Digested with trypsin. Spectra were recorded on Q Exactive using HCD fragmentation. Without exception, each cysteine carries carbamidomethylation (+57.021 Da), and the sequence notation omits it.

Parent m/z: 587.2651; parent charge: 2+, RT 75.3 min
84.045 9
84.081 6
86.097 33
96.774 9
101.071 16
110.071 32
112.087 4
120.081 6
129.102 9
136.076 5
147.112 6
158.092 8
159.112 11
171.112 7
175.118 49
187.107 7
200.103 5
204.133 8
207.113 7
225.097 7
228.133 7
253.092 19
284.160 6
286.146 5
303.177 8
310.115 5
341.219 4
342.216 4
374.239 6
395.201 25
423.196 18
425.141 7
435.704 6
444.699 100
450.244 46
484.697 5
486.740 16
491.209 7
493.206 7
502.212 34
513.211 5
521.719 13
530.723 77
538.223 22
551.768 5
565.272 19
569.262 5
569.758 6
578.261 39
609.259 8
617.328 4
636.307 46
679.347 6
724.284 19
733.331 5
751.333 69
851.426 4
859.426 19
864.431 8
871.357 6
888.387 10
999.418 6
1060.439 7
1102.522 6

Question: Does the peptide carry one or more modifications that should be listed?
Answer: No, nothing to report.

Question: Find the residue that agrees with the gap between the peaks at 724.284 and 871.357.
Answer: The spacing comes out at 147.073. That corresponds to phenylalanine (F), residue mass 147.068.

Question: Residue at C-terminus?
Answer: R = arginine.

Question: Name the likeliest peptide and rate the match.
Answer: LGDHDADFQR
Confidence in the match: very strong, 99%

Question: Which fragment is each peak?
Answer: 84.045 = Imm-Q-NH3, 86.097 = Imm-L/I, 101.071 = Imm-Q, 110.071 = Imm-H, 112.087 = Imm-R-NH3, 120.081 = Imm-F, 158.092 = y1-NH3, 171.112 = b2, 175.118 = y1, 225.097 = int. DH-CO, 253.092 = int. DH, 286.146 = y2-NH3, 303.177 = y2, 310.115 = int. GDH, 395.201 = a4, 423.196 = b4, 425.141 = int. GDHD, 444.699 = y7 2+, 450.244 = y3, 491.209 = b9-H2O 2+, 493.206 = y8-H2O 2+, 502.212 = y8 2+, 521.719 = y9-H2O 2+, 530.723 = y9 2+, 538.223 = b5, 565.272 = y4, 578.261 = precursor-H2O 2+, 609.259 = b6, 636.307 = y5, 724.284 = b7, 751.333 = y6, 871.357 = b8, 888.387 = y7, 999.418 = b9, 1060.439 = y9

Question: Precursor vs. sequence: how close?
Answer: Theoretical m/z = 587.2678, thus error = -4.6 ppm.

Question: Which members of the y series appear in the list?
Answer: y1, y2, y3, y4, y5, y6, y7, y8 and y9.